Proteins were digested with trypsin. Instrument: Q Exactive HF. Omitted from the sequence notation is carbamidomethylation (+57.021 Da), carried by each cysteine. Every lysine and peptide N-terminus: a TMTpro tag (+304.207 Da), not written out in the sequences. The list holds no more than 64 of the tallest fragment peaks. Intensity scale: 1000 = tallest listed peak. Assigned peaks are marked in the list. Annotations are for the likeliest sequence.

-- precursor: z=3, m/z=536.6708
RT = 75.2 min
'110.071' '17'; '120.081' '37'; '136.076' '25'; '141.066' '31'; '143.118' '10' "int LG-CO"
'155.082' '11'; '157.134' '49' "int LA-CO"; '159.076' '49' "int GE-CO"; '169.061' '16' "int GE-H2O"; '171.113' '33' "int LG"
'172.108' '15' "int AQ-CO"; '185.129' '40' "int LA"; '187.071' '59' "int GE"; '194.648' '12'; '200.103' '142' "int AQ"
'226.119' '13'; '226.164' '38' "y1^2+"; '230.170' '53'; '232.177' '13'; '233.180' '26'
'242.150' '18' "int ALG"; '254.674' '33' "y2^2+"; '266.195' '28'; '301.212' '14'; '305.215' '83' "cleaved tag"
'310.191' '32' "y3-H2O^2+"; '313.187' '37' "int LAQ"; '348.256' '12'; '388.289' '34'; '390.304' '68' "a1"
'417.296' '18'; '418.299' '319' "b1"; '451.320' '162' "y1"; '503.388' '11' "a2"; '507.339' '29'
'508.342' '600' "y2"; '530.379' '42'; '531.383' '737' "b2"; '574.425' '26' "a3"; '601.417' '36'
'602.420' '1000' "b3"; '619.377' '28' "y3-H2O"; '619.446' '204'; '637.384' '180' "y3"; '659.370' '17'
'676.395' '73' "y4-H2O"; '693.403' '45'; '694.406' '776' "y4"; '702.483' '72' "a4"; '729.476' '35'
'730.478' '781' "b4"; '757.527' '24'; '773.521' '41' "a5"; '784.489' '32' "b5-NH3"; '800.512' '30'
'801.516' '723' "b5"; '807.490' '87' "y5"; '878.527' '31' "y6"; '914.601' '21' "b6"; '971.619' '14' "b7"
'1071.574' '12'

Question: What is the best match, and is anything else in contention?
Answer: ILAQALGEGK
Match probability: 0.99

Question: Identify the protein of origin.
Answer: Nocturnin (Noct, Q9ET55), residues 147 to 156.

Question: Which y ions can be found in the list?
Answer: y1, y2, y3, y4, y5 and y6.

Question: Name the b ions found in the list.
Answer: b1, b2, b3, b4, b5, b6 and b7.